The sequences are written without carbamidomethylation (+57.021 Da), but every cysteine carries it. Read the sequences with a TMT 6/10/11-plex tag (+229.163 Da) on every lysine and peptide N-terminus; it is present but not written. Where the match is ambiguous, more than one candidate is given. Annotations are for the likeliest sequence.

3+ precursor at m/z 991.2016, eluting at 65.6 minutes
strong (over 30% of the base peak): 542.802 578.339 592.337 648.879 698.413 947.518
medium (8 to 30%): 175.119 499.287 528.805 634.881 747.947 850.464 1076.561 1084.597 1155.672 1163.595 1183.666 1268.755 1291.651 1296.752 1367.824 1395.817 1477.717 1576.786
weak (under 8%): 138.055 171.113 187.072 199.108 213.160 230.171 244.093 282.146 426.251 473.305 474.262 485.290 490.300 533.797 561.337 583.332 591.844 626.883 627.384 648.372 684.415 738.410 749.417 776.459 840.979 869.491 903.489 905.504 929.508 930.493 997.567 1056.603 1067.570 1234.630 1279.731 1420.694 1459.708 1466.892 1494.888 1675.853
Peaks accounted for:
171.113,PT-CO internal
175.119,y1
187.072,GE internal
199.108,PT internal
213.160,VL internal
230.171,intact tag
244.093,GEG internal
426.251,b6-NH3(2+)
473.305,b2
474.262,y9(2+)
490.300,y4
499.287,b7(2+)
533.797,b8-H2O(2+)
542.802,b8(2+)
561.337,y5
583.332,b9-H2O(2+)
592.337,b9(2+)
627.384,b4
648.372,y6
648.879,b10(2+)
698.413,b11(2+)
738.410,b5-NH3
747.947,b12(2+)
749.417,y7
776.459,b13(2+)
840.979,b14(2+)
850.464,y8
869.491,b15(2+)
929.508,y9-H2O
930.493,y9-NH3
947.518,y9
997.567,b7
1056.603,a8
1067.570,b8-NH3
1076.561,y10
1084.597,b8
1155.672,a9
1163.595,y11
1183.666,b9
1234.630,y12
1268.755,a10
1279.731,b10-NH3
1291.651,y13
1296.752,b10
1367.824,a11
1395.817,b11
1420.694,y14
1459.708,y15-H2O
1466.892,a12
1477.717,y15
1494.888,b12
1576.786,y16
1675.853,y17
Peptide candidates:
1. SRPGQLESVLVVGEGASEPTTSATTLR, 99%
Formula: C123[13C]4H216N35[15N]O45
Theoretical neutral mass: 2970.5825 Da
Precursor mass error: +0.2 ppm
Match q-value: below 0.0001
Source protein: choline-phosphate cytidylyltransferase (Pcyt1, Q7K4C7)
Protein's organism: Drosophila melanogaster
Residues the ladder does not order: S1-R2, P3-G4, Q5-E7, T24-L26

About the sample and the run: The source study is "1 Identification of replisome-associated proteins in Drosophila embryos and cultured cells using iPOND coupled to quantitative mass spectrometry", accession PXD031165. Source organism: Drosophila melanogaster. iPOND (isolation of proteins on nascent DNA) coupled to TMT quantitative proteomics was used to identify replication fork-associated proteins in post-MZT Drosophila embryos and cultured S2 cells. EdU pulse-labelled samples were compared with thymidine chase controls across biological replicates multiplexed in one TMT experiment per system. Experimental condition: extract: iPOND streptavidin pull-down of EdU-labelled nascent chromatin; multiplexed conditions: EdU pulse and thymidine chase replicates. Digestion was done with trypsin. The method of fragmentation was HCD.